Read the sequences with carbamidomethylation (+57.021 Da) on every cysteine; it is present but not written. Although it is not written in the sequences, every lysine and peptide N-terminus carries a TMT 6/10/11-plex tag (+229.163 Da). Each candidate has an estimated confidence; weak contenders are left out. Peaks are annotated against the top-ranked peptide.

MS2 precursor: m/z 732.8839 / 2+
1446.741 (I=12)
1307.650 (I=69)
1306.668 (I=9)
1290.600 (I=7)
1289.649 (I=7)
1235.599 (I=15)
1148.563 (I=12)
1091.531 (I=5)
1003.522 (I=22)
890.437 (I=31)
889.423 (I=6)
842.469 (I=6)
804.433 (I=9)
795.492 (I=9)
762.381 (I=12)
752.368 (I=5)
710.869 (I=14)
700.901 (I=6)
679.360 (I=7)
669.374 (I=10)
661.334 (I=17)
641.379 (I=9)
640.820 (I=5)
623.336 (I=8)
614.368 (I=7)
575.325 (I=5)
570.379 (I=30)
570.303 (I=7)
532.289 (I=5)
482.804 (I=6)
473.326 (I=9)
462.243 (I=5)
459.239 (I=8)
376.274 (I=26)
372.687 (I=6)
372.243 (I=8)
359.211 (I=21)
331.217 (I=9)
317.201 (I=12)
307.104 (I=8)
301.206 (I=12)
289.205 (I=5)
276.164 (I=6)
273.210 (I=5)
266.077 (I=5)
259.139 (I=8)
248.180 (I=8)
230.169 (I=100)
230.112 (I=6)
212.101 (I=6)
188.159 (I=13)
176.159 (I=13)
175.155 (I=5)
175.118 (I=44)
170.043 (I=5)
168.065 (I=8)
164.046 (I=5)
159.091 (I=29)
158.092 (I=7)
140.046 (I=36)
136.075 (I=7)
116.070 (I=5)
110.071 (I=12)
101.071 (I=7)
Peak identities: y1 +R = 175.118; y2 +T = 276.164; y3 +W = 462.243; y4 +L = 575.325; y6 +TQ = 804.433; y9 +GTE = 1091.531; y10 +G = 1148.563; b1 +S = 317.201; b4 +GGT = 532.289; b5 +E = 661.334; b6 +T = 762.381; b7 +Q = 890.437; b8 +L = 1003.522; y1-NH3 = 158.092; y2-NH3 = 259.139; a1 = 289.205; Q immonium = 101.071; W immonium = 159.091; tag ion = 230.169
Interpretation: SGGTETQLWTR
Reliability: 0.99
Runners-up: none
Monoisotopic mass: 1463.7571 Da
Precursor error: -2.7 ppm
Share of listed intensity explained: 41%
Backbone bonds with an ion: 9 of 10
From protein: Uncharacterized protein (NEMVEDRAFT_v1g198667, A7RL30)
Measured neutral mass: 1463.753 Da

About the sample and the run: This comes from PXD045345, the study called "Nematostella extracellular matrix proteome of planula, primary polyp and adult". The sample under study is from Nematostella vectensis. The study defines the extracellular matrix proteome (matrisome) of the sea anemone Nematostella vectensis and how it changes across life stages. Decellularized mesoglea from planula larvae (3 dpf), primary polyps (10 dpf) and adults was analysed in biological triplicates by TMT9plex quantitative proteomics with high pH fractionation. Mesoglea decellularized with N-lauryl-sarcosinate and water washes; proteins solubilized in 1 M DTT at 90 °C, TCA precipitated, SP3 trypsin digestion, TMT10plex labelling pooled as TMT9plex, offline high pH RP fractionation, LC-MS/MS on Q Exactive. Sample details: material: decellularized mesoglea (extracellular matrix). Proteins were digested with trypsin. The instrument used was Q Exactive.